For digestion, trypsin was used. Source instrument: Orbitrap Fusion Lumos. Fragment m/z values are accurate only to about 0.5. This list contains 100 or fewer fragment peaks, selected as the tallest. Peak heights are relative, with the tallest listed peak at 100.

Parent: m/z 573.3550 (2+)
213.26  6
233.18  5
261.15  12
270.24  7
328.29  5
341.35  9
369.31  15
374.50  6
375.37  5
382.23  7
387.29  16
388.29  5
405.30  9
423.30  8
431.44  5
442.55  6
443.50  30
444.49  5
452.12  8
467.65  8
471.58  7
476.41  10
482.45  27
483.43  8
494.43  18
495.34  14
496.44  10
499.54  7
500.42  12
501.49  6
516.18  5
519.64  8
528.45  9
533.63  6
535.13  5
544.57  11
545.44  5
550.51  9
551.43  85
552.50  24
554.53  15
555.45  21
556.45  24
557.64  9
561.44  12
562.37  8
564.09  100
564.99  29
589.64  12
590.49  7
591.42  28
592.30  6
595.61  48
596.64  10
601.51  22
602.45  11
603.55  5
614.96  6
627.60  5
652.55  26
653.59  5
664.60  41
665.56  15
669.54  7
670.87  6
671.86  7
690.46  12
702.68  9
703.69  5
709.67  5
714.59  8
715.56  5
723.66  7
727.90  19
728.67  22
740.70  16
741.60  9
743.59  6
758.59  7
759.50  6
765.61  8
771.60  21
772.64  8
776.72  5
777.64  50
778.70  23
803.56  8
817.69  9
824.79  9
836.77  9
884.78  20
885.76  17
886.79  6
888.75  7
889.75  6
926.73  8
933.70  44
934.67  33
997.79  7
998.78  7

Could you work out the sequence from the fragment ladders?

With a charge of 2+, the precursor at m/z 573.3550 amounts to 1144.695 Da as a neutral molecule.

Reading from the C-terminal end, the y series starts at water plus a proton (19.018):
y? 423.30: +404.28 = unidentified residues
y? 494.43: +71.13 = A
y? 551.43: +57.00 = G
y? 664.60: +113.17 = L/I
y? 777.64: +113.04 = L/I
y? 933.70: +156.06 = a gap consistent with R, or G + V
Between the last y ion and the whole peptide (MH+): 212.00 = a gap consistent with D + P, or L/I + V

Start at 1.007 (a proton) and follow the b series from the N-terminus:
b2 213.26: +212.25 = a gap consistent with D + P, or L/I + V
b3 270.24: +56.98 = G
b4 369.31: +99.07 = V
b5 482.45: +113.14 = L/I
b6 595.61: +113.16 = L/I
b7 652.55: +56.94 = G
b8 723.66: +71.11 = A
b9 824.79: +101.13 = T
Spacing between the final b ion and MH+ minus water: 302.90 = a gap consistent with F + R, or M(+15.99) + R

Sequence with mass gaps: [212.25]GVLLGAT[302.90]. L stands for leucine or isoleucine, which have the same mass.

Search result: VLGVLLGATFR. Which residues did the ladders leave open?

Gap 212.25 -> VL (212.152)
Gap 302.90 -> FR (303.170)
The whole peptide comes to 1144.697 Da, against 1144.695 measured.

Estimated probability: 0.99
Peak assignments:
- y3 +TFR, 423.30
- y4 +A, 494.43
- y5 +G, 551.43
- y6 +L, 664.60
- y7 +L, 777.64
- y9 +GV, 933.70
- y9^2, 467.65
- b2 +VL, 213.26
- b3 +G, 270.24
- b4 +V, 369.31
- b5 +L, 482.45
- b6 +L, 595.61
- b7 +G, 652.55
- b8 +A, 723.66
- b9 +T, 824.79
- y4-H2O, 476.41
- a4, 341.35
- precursor-H2O^2, 564.09
- b5 M+1, 483.43
- y5 M+1, 552.50
- b6 M+1, 596.64
- b7 M+1, 653.59
- y6 M+1, 665.56
- y7 M+1, 778.70
- y9 M+1, 934.67